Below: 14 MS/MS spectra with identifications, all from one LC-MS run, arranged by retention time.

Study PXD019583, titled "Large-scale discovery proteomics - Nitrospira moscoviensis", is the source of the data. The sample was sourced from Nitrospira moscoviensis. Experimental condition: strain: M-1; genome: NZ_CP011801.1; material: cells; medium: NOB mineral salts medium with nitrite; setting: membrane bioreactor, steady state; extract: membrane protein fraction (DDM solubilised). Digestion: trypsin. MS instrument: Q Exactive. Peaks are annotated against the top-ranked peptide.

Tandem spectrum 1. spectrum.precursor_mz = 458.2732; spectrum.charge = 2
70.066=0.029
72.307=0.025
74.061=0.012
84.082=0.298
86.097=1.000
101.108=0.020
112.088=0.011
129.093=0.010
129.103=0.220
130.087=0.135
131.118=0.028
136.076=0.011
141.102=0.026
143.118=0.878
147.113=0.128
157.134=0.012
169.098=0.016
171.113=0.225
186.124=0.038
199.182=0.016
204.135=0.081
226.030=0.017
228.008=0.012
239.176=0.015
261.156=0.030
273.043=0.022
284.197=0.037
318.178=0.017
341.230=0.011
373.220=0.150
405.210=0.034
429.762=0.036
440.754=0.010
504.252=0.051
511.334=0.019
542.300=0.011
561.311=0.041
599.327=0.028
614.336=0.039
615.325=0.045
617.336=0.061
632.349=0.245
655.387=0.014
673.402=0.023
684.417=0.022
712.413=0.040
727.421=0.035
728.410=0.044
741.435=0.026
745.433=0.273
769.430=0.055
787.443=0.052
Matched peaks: 86.10: imm(L/I) | 143.12: a2 | 84.08: imm(K-NH3) | 745.43: y8 | 632.35: y7 | 171.11: b2 | 129.10: y1-H2O | 373.22: y8²⁺ | 130.09: y1-NH3 | 147.11: y1 | 204.14: y2 | 769.43: b9 | 615.33: y7-NH3 | 728.41: y8-NH3 | 561.31: y6 | 712.41: b8 | 614.34: y7-H2O | 186.12: y2-H2O | 284.20: b3 | 429.76: y9²⁺ | 727.42: y8-H2O | 405.21: y5 | 261.16: y3 | 741.44: a9 | 684.42: a8 | 101.11: imm(K) | 511.33: b5 | 318.18: y4 | 655.39: b7 | 112.09: imm(R-NH3) | 341.23: int. LAR
Match: GLLARSGGGK, 0.99
Calculated mass: 914.5298 Da
Error: +2.3 ppm
Backbone bonds with an ion: 9 of 9
Observed mass: 914.532 Da

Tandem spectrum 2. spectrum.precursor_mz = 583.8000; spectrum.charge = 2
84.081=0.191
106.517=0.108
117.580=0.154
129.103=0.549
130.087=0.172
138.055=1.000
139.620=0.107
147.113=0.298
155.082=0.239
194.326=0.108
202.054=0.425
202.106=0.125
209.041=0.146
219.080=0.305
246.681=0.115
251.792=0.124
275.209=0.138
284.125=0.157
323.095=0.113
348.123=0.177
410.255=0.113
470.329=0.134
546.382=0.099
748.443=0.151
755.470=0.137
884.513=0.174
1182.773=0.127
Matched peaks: 129.10: y1-H2O | 219.08: b2 | 147.11: y1 | 155.08: b2-CH4SO | 84.08: imm(K-NH3) | 348.12: b3 | 130.09: y1-NH3 | 284.13: b3-CH4SO | 748.44: y7 | 275.21: y2
Match: AM[Oxidation]EAAM[Oxidation]AALKK, 0.99
Calculated mass: 1165.5835 Da
Error: +1.7 ppm
Backbone bonds with an ion: 5 of 10
Observed mass: 1165.585 Da

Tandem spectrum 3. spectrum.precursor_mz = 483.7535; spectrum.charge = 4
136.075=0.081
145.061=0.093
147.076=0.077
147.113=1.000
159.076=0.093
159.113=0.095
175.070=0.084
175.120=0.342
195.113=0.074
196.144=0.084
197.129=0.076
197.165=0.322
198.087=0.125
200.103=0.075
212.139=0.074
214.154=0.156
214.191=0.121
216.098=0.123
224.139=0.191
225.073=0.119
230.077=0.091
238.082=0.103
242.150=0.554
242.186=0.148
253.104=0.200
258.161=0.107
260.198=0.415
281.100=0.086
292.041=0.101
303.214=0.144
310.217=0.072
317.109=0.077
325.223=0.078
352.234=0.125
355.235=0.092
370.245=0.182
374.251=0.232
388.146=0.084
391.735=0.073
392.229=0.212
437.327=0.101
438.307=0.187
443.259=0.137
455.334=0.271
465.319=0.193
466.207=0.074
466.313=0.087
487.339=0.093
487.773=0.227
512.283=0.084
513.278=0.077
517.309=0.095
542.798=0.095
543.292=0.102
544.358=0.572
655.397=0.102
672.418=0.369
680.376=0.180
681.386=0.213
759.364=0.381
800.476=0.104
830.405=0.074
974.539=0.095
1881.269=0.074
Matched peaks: 544.36: y5 | 242.15: int. GLA | 759.36: b8 | 672.42: y6 | 175.12: y1 | 374.25: y3 | 487.77: y9²⁺ | 392.23: y7-NH3²⁺ | 370.25: int. GLAK | 303.21: y2 | 443.26: b4 | 800.48: y7 | 543.29: y10-NH3²⁺ | 974.54: y9 | 542.80: y10-H2O²⁺ | 487.34: y4 | 230.08: int. GGD | 512.28: b5-H2O | 317.11: int. SGGD | 830.41: b9
Match: KSVQSGGDAQSSQQGLAKR, 0.99
Calculated mass: 1930.9821 Da
Error: +1.5 ppm
Backbone bonds with an ion: 11 of 18
Observed mass: 1930.985 Da

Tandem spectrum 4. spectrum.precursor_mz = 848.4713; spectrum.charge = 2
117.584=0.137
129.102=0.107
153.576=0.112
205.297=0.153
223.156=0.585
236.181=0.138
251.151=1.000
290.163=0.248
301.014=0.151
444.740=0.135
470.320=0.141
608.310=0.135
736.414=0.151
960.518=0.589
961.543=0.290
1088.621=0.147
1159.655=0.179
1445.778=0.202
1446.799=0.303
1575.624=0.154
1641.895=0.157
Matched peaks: 251.15: b2 | 960.52: y9 | 223.16: a2 | 1445.78: y14 | 1159.66: y11 | 736.41: b7 | 1088.62: y10 | 608.31: b6 | 129.10: y1-H2O
Match: HLTQGAKPTGPSRFAK, 0.90
Calculated mass: 1694.9216 Da
Error: +3.8 ppm
Backbone bonds with an ion: 4 of 15
Observed mass: 1694.928 Da

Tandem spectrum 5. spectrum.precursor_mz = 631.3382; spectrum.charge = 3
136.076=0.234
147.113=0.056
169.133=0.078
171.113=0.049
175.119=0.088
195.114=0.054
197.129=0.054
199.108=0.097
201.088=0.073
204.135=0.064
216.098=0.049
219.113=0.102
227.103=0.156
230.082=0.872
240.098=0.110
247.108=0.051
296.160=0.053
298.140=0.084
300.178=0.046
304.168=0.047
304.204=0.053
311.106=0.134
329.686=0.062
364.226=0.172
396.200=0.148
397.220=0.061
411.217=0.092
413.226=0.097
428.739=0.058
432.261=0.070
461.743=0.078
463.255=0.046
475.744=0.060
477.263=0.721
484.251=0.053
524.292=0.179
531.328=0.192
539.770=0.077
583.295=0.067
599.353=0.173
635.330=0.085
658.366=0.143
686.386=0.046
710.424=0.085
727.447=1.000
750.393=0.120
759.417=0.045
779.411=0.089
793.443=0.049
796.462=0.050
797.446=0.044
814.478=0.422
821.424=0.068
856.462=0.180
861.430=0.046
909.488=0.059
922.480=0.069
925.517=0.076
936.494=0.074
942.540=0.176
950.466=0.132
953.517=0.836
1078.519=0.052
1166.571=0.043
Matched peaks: 727.45: y6 | 814.48: y7 | 531.33: y4 | 524.29: b4 | 942.54: y8 | 364.23: y6²⁺ | 396.20: b3 | 950.47: b8 | 750.39: b6 | 240.10: b2 | 411.22: b7²⁺ | 710.42: y6-NH3 | 298.14: int. PEA | 539.77: b9²⁺ | 925.52: y8-NH3 | 432.26: y3 | 922.48: a8 | 821.42: b7 | 583.30: b10²⁺ | 475.74: b8²⁺ | 147.11: y1 | 1078.52: b9 | 796.46: y7-H2O | 463.26: y8-NH3²⁺ | 797.45: y7-NH3
Match: [Gln->pyro-Glu]-QQRKPEAEQSPVVREK, 0.99
Calculated mass: 1890.9912 Da
Error: +0.8 ppm
Backbone bonds with an ion: 11 of 15
Observed mass: 1890.993 Da

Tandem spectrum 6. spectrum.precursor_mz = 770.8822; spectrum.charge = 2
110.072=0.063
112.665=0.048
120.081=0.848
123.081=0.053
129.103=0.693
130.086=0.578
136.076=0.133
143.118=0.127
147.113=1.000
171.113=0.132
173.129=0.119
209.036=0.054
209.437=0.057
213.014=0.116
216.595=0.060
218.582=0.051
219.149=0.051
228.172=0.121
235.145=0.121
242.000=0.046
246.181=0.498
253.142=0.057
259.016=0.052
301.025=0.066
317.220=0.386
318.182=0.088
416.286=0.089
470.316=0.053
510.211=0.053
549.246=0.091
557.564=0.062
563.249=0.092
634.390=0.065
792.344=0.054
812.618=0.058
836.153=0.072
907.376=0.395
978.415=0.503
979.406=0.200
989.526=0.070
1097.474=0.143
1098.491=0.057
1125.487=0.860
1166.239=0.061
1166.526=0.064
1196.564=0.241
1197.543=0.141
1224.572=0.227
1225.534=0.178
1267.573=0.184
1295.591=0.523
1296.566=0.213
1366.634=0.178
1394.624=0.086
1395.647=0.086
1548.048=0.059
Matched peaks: 147.11: y1 | 1125.49: b9 | 120.08: imm(F) | 129.10: y1-H2O | 130.09: y1-NH3 | 1295.59: b11 | 978.42: b8 | 246.18: y2 | 907.38: b7 | 317.22: y3 | 1196.56: a10 | 1224.57: b10 | 136.08: imm(Y) | 171.11: int. VA | 143.12: int. VA-CO | 235.15: a2 | 228.17: y2-H2O | 563.25: b9²⁺ | 416.29: y4 | 318.18: int. AFV | 634.39: y6 | 792.34: b6
Match: VYDREEDAFVAVK, 0.90
Calculated mass: 1539.7569 Da
Error: -4.6 ppm
Backbone bonds with an ion: 7 of 12
Observed mass: 1539.750 Da

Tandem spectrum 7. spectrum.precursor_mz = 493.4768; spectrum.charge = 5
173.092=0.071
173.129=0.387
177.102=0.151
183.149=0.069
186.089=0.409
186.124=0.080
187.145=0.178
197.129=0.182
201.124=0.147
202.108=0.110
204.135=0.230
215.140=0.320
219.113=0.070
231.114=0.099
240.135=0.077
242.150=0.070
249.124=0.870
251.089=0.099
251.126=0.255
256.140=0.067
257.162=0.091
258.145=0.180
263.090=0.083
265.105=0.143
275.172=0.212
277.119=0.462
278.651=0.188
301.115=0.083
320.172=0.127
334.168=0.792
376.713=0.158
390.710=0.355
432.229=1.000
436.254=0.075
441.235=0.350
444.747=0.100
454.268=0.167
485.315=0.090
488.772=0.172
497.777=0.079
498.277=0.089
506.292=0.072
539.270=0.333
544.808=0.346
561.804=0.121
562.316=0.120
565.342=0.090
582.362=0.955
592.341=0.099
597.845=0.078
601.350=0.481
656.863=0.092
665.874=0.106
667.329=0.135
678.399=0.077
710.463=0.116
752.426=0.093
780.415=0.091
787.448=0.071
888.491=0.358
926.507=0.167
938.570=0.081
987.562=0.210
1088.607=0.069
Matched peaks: 432.23: b8-H2O²⁺ | 582.36: y5 | 334.17: b6²⁺ | 390.71: b7²⁺ | 441.24: b8²⁺ | 539.27: b5 | 275.17: y2 | 258.15: y2-NH3 | 488.77: b9-H2O²⁺ | 454.27: int. DLKP | 667.33: b6 | 561.80: b10²⁺ | 710.46: y6 | 257.16: y2-H2O | 780.42: b7 | 565.34: y5-NH3 | 498.28: b9²⁺ 13C | 301.12: int. NAD | 938.57: y8 | 497.78: b9²⁺ | 597.85: y11²⁺ | 436.25: int. PPIQ
Match: RTGSHQITIQFANADLKPPIQK, 0.99
Calculated mass: 2462.3394 Da
Error: +3.3 ppm
Backbone bonds with an ion: 11 of 21
Observed mass: 2462.348 Da

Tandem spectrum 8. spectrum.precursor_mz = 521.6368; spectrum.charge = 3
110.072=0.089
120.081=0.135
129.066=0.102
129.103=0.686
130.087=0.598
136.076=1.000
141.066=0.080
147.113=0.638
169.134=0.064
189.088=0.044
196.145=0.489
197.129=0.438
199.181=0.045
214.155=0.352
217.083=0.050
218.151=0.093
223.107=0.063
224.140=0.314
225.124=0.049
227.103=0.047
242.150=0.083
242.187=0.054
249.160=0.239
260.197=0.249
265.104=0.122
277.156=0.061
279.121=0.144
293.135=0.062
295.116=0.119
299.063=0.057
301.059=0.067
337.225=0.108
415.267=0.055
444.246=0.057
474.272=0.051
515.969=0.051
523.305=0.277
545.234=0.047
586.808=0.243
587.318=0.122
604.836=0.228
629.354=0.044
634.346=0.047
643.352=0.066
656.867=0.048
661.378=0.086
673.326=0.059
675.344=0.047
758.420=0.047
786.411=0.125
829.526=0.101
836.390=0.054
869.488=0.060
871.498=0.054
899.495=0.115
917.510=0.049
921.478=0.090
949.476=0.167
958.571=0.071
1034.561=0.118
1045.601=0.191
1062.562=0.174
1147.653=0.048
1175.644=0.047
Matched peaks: 136.08: imm(Y) | 129.10: y1-H2O | 147.11: y1 | 130.09: y1-NH3 | 214.16: a2 | 224.14: b2-H2O | 523.31: y10²⁺ | 260.20: y2 | 586.81: b11-H2O²⁺ | 249.16: int. LY-CO | 604.84: y11²⁺ | 1045.60: y10 | 587.32: b5-H2O | 337.23: b3-H2O | 829.53: y8 | 661.38: y12²⁺ | 242.15: b2 | 958.57: y9 | 643.35: b12-H2O²⁺ | 277.16: int. LY | 415.27: y8²⁺ | 242.19: y2-H2O | 217.08: int. SE | 225.12: b2-NH3 | 189.09: int. SE-CO
Match: QLLYSEAARASILK, 0.99
Calculated mass: 1561.8828 Da
Error: +3.7 ppm
Backbone bonds with an ion: 7 of 13
Observed mass: 1561.889 Da

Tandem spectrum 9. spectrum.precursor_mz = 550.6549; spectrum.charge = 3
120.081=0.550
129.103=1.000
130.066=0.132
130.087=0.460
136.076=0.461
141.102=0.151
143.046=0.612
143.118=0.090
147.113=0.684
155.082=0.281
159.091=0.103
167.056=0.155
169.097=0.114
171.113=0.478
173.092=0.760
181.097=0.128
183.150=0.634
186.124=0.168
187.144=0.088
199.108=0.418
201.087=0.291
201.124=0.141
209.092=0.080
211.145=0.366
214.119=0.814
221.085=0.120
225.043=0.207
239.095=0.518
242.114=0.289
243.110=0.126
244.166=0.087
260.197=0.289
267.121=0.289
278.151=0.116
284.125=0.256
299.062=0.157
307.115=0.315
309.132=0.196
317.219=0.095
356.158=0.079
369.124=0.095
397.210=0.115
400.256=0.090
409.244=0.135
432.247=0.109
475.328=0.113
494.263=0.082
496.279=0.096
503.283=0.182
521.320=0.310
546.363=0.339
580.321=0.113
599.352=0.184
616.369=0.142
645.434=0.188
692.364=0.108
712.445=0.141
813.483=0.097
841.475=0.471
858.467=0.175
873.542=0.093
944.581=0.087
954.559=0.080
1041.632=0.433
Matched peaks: 129.10: y1-H2O | 173.09: a2 | 147.11: y1 | 130.09: y1-NH3 | 1041.63: y10 | 546.36: y5 | 521.32: y10²⁺ | 201.09: b2 | 260.20: y2 | 284.13: int. PAD | 645.43: y6 | 409.24: int. PTPL | 397.21: int. LPAD | 475.33: y4 | 496.28: int. PADLV | 873.54: y8 | 400.26: int. ASKL | 944.58: y9 | 494.26: int. PLPAD
Match: AEPTPLPADLVASKLK, 0.99
Calculated mass: 1648.9400 Da
Error: +1.8 ppm
Backbone bonds with an ion: 9 of 15
Observed mass: 1648.943 Da

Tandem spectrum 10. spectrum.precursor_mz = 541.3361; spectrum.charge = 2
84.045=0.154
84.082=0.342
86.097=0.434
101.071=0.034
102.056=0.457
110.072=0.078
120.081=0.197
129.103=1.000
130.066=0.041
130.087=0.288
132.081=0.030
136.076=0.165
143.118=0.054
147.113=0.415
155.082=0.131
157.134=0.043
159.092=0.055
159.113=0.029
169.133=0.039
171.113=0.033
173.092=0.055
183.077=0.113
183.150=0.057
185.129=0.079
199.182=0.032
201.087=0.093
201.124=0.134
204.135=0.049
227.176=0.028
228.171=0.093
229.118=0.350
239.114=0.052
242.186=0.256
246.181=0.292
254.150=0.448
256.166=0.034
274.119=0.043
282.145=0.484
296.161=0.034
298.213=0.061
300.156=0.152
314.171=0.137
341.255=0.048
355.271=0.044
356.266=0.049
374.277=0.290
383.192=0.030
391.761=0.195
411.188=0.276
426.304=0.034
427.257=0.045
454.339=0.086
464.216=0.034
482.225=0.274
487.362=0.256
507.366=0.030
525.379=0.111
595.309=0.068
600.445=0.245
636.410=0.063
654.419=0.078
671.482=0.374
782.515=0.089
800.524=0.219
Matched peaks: 129.10: y1-H2O | 282.15: b3 | 102.06: imm(E) | 254.15: a3 | 86.10: imm(L/I) | 147.11: y1 | 671.48: y6 | 229.12: int. VE | 84.08: imm(K-NH3) | 246.18: y2 | 374.28: y3 | 130.09: y1-NH3 | 411.19: b4 | 482.23: b5 | 242.19: int. LK | 487.36: y4 | 600.45: y5 | 800.52: y7 | 391.76: y7-H2O²⁺ | 84.05: a1 | 300.16: int. AVE | 314.17: int. EAL | 201.12: int. VE-CO | 155.08: a2 | 183.08: b2 | 201.09: int. EA | 228.17: y2-H2O | 782.52: y7-H2O | 454.34: int. LLKV | 185.13: int. AL | 595.31: b6 | 298.21: int. ALL | 173.09: int. EA-CO | 143.12: int. AV-CO | 356.27: y3-H2O | 341.26: int. LKV | 427.26: int. EALL | 355.27: int. LLK | 157.13: int. AL-CO | 464.22: b5-H2O | 101.07: imm(Q) | 296.16: int. EAL-H2O | 171.11: int. AV | 199.18: int. LL-CO | 383.19: a4 | 227.18: int. LL
Match: [Gln->pyro-Glu]-QAVEALLKVK, 0.99
Calculated mass: 1080.6543 Da
Error: +3.1 ppm
Backbone bonds with an ion: 8 of 9
Observed mass: 1080.658 Da

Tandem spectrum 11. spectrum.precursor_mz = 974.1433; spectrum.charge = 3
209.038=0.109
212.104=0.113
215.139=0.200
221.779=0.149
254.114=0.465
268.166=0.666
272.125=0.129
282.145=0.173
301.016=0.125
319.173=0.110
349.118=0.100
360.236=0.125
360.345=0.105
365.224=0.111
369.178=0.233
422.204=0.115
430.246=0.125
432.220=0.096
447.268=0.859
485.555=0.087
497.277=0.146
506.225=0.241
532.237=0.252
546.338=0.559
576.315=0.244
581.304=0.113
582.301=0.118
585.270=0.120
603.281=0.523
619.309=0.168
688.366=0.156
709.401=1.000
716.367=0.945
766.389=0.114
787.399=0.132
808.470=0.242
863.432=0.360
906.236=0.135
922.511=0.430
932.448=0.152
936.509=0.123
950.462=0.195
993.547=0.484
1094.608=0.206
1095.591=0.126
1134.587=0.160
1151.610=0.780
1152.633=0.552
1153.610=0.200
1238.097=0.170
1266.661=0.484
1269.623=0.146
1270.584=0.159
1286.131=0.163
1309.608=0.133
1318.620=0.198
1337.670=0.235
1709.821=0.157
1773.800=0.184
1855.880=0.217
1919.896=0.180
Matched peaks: 709.40: y6 | 447.27: y4 | 1151.61: y11 | 268.17: b3-H2O | 546.34: y5 | 603.28: int. PPSSYA | 993.55: y9 | 1266.66: y12 | 254.11: int. PSS-H2O | 922.51: y8 | 576.32: y11²⁺ | 808.47: y7 | 506.23: int. PSSYA | 1337.67: y13 | 369.18: int. PPSS | 1094.61: y10 | 215.14: b2 | 1919.90: y18 | 282.15: int. PPS | 619.31: int. PSSYAI | 1134.59: y11-NH3 | 497.28: y9²⁺ | 1309.61: y25-NH3²⁺ | 272.13: int. PSS | 360.24: y3 | 430.25: y4-NH3 | 365.22: b4-H2O | 349.12: int. SM[Oxidation]N
Match: LTAPPSSYAIFSSM[Oxidation]NADGTANVYVSGRK, 0.99
Calculated mass: 2919.4073 Da
Error: +0.3 ppm
Backbone bonds with an ion: 13 of 27
Observed mass: 2919.408 Da

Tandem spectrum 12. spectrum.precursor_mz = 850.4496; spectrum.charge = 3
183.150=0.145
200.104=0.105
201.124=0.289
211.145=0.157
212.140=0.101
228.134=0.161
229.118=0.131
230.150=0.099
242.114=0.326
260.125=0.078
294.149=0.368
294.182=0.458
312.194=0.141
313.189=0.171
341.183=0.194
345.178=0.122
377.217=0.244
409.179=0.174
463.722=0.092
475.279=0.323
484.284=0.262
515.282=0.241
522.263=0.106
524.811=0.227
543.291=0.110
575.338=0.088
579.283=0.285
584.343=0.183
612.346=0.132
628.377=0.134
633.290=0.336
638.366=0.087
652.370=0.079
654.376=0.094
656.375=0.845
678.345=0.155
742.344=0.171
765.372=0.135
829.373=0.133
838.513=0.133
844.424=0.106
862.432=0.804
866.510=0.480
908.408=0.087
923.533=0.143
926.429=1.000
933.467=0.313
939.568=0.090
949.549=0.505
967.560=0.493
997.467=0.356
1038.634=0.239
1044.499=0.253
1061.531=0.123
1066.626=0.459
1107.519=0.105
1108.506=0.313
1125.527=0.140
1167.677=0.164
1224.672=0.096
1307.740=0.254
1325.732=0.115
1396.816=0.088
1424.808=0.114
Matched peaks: 926.43: y8 | 656.38: b6 | 862.43: y8-CH4SO | 949.55: b9-H2O | 967.56: b9 | 866.51: b8 | 1066.63: b10 | 294.18: int. TLP-H2O | 294.15: y2 | 997.47: y9 | 633.29: int. PSYGLD | 242.11: int. TGT-H2O | 475.28: b9-H2O²⁺ | 933.47: y9-CH4SO | 1108.51: y10-NH3 | 201.12: int. VT | 579.28: y5 | 484.28: b9²⁺ | 1307.74: b13-H2O | 377.22: b7²⁺ | 515.28: y5-CH4SO | 1038.63: a10 | 524.81: b10-H2O²⁺ | 584.34: b11²⁺ | 409.18: y3 | 742.34: y6 | 1167.68: b11 | 228.13: int. VQ | 211.15: int. LP | 678.35: y6-CH4SO | 183.15: int. LP-CO | 312.19: int. TLP | 1125.53: y10 | 628.38: a6 | 829.37: y7 | 838.51: a8 | 229.12: int. LD | 1061.53: y10-CH4SO | 345.18: y3-CH4SO | 1325.73: b13 | 1424.81: b14 | 543.29: b5 | 522.26: y4 | 200.10: int. QA | 1107.52: y10-H2O | 230.15: y2-CH4SO | 654.38: b13-H2O²⁺ | 463.72: y8²⁺ | 939.57: a9 | 575.34: b11-H2O²⁺ | 1396.82: a14 | 638.37: b6-H2O | 260.13: int. TGT
Match: EGRVTLPLTVTGTVQAPSYGLDM[Oxidation]K, 0.99
Calculated mass: 2548.3207 Da
Error: +2.5 ppm
Backbone bonds with an ion: 17 of 23
Observed mass: 2548.327 Da

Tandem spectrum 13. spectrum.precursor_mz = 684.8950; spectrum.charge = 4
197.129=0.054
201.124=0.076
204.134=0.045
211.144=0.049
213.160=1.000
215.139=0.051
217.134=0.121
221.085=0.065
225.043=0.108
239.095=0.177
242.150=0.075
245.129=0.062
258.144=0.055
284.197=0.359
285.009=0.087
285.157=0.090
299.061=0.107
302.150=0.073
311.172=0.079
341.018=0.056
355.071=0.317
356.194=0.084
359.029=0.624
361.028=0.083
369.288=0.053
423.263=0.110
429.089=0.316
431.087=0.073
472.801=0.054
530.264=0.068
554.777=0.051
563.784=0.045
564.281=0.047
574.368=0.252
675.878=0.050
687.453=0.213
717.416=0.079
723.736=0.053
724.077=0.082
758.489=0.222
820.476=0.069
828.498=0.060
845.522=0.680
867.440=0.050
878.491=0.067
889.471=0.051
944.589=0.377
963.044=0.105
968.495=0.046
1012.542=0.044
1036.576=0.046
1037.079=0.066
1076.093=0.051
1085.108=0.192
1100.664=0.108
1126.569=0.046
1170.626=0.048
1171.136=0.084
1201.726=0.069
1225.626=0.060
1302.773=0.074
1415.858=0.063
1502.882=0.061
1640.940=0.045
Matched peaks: 213.16: b2 | 845.52: y8 | 944.59: y9 | 284.20: b3 | 574.37: y5 | 758.49: y7 | 687.45: y6 | 1085.11: y21²⁺ | 217.13: int. PF-CO | 423.26: y8²⁺ | 1100.66: y11 | 963.04: y19²⁺ | 285.16: int. IGN | 356.19: int. AIGN | 1171.14: y23²⁺ 13C | 724.08: y21³⁺ 13C | 201.12: int. SL | 242.15: int. AIG | 1302.77: y13 | 302.15: int. PFG | 820.48: y16²⁺ | 1201.73: y12 | 530.26: int. PFGLD | 1037.08: y20²⁺ 13C | 1415.86: y14 | 245.13: int. PF | 1502.88: y15 | 828.50: y8-NH3 | 258.14: int. TGV | 197.13: int. LT-H2O | 472.80: y9²⁺ | 723.74: y21³⁺ | 1076.09: y21-H2O²⁺ | 215.14: int. LT | 1170.63: y23²⁺ | 1036.58: y20²⁺
Match: VLAIGNPFGLDHSLTTGVVSALGRTIK, 0.99
Calculated mass: 2735.5334 Da
Error: +6.4 ppm
Backbone bonds with an ion: 17 of 26
Observed mass: 2735.551 Da

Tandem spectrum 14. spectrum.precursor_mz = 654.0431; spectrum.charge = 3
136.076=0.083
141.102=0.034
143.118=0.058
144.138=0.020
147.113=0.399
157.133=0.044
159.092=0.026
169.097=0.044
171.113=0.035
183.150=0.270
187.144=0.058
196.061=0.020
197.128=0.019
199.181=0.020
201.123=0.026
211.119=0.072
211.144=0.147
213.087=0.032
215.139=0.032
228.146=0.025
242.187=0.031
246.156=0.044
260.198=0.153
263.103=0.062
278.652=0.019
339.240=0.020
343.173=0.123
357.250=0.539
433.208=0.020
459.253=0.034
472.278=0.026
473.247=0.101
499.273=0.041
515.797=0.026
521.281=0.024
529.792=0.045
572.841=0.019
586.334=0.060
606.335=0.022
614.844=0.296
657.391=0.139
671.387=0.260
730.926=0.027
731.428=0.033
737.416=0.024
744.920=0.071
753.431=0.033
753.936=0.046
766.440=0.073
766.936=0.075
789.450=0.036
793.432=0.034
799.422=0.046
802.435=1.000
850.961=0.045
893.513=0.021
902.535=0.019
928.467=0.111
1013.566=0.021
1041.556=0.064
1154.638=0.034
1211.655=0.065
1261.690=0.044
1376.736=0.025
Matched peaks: 802.44: b14²⁺ | 357.25: y3 | 147.11: y1 | 614.84: b11²⁺ | 183.15: int. PL-CO | 671.39: b12²⁺ | 260.20: y2 | 211.14: int. PL | 343.17: b3 | 928.47: b8-NH3 | 473.25: b8²⁺ | 211.12: b2-NH3 | 744.92: b13²⁺ | 1211.66: b11-NH3 | 1041.56: b9-NH3 | 263.10: int. FD | 586.33: b10²⁺ | 143.12: int. LG-CO | 799.42: b7-NH3 | 529.79: b9²⁺ | 850.96: b15²⁺ | 789.45: y7 | 171.11: int. LG | 793.43: b14-H2O²⁺ | 1154.64: b10-NH3 | 213.09: int. DP | 242.19: y2-H2O | 472.28: y4 | 228.15: b2 | 521.28: b9-NH3²⁺ | 606.34: b11-NH3²⁺ | 339.24: y3-H2O | 433.21: int. GIFD | 902.54: y8 | 572.84: y10²⁺ | 278.65: b5²⁺
Match: ARDGRFLEILGIFDPLK, 0.99
Calculated mass: 1959.0942 Da
Error: +6.8 ppm
Backbone bonds with an ion: 13 of 16
Observed mass: 1959.107 Da